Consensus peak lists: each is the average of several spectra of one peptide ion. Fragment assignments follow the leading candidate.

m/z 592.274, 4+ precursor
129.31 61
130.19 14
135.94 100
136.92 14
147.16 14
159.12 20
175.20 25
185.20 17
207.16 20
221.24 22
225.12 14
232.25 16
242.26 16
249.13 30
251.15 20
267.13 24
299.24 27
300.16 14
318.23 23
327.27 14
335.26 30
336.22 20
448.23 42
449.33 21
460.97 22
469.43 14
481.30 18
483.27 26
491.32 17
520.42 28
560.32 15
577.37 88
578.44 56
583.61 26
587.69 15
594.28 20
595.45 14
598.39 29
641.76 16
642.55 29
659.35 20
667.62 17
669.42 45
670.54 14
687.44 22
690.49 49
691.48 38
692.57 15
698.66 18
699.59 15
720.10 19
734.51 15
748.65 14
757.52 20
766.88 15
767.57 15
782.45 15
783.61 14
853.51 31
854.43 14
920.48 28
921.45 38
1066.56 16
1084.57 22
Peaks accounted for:
159.12  imm W
175.20  y1+
185.20  y3++
232.25  y2+
242.26  y4++ or b4-H2O++
251.15  b4++
267.13  b2+
335.26  y6++
483.27  y4+ or b4-H2O+
598.39  y5+
669.42  y6+
670.54  y6+ 13C
687.44  b5+
757.52  b12++
766.88  y14++
782.45  y7+
853.51  y8+
854.43  y8+ 13C
921.45  b7+
1066.56  y10+
Match: EHSFWM(+15.99)SEIHNVAIADNHGR
Match confidence: 0.95
Alternative assignments: none close
Modified residues: oxidation on M6 | Molecular formula: C102H148N32O32S | Calculated monoisotopic mass: 2365.0658 Da | Intensity explained: 29% | Bonds covered: 13 of 19

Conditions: The sample analysed here came from Zea mays. MS/MS fragmentation: HCD. MS2 resolution: low (0.5 m/z tolerance).